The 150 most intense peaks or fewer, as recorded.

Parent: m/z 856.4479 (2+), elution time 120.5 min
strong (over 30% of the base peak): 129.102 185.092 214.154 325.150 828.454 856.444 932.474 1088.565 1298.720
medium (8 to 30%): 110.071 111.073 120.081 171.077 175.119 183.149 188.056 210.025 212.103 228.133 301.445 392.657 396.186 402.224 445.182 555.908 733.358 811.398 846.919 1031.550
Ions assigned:
175.119: y1 +R
932.474: y8
1031.550: y9 +V
1088.565: y10 +G
1298.720: y12 +PL
185.092: b2 +(ac)-AA
325.150: b4-H2O
396.186: b5-H2O
228.133: a3
Top hit: (ac)-AAASAPLGVSLQEATQR
Reliability: very likely
Intensity explained: 40% | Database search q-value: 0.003 | Order not fixed by the main ion series: A1-A2, A3-A5, P6-L7, S10-Q16

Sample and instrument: The origin of the sample is Sus scrofa domesticus. The protease used was trypsin. Peptides were fragmented with HCD and the spectra were recorded on Q Exactive HF.